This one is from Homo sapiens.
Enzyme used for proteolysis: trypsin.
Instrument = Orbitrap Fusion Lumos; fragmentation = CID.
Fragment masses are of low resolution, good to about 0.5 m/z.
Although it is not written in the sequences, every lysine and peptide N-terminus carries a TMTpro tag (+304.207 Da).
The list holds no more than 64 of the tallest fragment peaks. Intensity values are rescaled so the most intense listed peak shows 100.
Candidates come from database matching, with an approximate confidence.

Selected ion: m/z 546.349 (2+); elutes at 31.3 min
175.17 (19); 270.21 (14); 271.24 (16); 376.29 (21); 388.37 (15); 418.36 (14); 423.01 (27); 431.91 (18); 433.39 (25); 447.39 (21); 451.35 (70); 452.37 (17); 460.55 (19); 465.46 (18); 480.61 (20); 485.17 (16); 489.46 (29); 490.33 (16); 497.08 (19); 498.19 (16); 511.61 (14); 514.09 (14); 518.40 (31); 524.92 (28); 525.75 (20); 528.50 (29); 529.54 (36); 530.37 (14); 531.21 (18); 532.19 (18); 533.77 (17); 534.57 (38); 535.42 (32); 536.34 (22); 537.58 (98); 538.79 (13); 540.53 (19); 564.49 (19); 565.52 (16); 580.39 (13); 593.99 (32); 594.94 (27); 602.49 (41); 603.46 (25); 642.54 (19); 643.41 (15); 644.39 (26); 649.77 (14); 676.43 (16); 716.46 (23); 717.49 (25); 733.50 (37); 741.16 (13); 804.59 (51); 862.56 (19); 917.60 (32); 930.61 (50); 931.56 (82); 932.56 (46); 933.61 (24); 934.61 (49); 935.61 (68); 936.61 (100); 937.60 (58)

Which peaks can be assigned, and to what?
{"y1 +R": 175.17, "y4 +MAL": 490.33, "y5 +L": 603.46, "y6 +I": 716.46, "b1 +A": 376.29, "b2 +I": 489.46, "b3 +L": 602.49, "b4 +M": 733.50, "b5 +A": 804.59, "b6 +L": 917.60, "y2-H2O": 270.21, "y2-NH3": 271.24, "precursor-H2O(2+)": 537.58}

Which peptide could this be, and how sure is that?
AILMALR [near certain, 99%]

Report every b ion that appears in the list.
b1, b2, b3, b4, b5 and b6.

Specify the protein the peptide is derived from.
Periodic tryptophan protein 2 homolog (PWP2, Q15269), residues 762 to 768.

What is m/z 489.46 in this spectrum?
The signal at m/z 489.46 corresponds to b2, namely the first 2 residues (AI), charge 1+.